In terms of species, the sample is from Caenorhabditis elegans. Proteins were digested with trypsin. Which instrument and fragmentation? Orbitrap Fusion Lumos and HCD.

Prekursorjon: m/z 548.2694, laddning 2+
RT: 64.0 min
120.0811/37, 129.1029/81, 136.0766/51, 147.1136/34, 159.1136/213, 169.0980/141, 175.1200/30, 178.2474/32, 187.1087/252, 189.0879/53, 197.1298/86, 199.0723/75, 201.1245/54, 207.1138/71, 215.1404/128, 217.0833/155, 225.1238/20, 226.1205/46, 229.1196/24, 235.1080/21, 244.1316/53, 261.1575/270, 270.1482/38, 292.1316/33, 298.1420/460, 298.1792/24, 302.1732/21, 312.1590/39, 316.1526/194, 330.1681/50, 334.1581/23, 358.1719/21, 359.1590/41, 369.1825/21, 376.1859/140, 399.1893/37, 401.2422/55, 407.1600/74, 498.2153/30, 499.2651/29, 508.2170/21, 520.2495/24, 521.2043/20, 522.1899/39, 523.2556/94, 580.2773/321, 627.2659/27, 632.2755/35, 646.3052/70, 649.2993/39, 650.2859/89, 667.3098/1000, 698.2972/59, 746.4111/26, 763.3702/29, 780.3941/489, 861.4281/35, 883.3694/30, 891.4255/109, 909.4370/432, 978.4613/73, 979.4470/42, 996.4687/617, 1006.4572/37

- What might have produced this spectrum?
    VSEISGFDNK 99%

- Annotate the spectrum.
  120.0811 is immonium F; 129.1029 is y1-H2O+; 147.1136 is y1+; 159.1136 is a2+; 169.0980 is b2-H2O+; 187.1087 is b2+; 189.0879 is SE-CO internal; 199.0723 is SE-H2O internal; 201.1245 is IS internal; 217.0833 is SE internal; 244.1316 is y2-NH3+; 261.1575 is y2+; 292.1316 is SGF internal; 298.1420 is b3-H2O+; 312.1590 is SEI-H2O internal; 316.1526 is b3+; 330.1681 is SEI internal; 334.1581 is y6++; 358.1719 is y3-H2O+; 359.1590 is y3-NH3+; 376.1859 is y3+; 407.1600 is SGFD internal; 523.2556 is y4+; 580.2773 is y5+; 649.2993 is y6-H2O+; 650.2859 is y6-NH3+; 667.3098 is y6+; 763.3702 is y7-NH3+; 780.3941 is y7+; 891.4255 is y8-H2O+; 909.4370 is y8+; 978.4613 is y9-H2O+; 979.4470 is y9-NH3+; 996.4687 is y9+

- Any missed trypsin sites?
  None were missed.

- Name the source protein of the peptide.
  Putative phospholipase B-like 3 (Y54F10AM.8, Q9BL07), residues 415 to 424.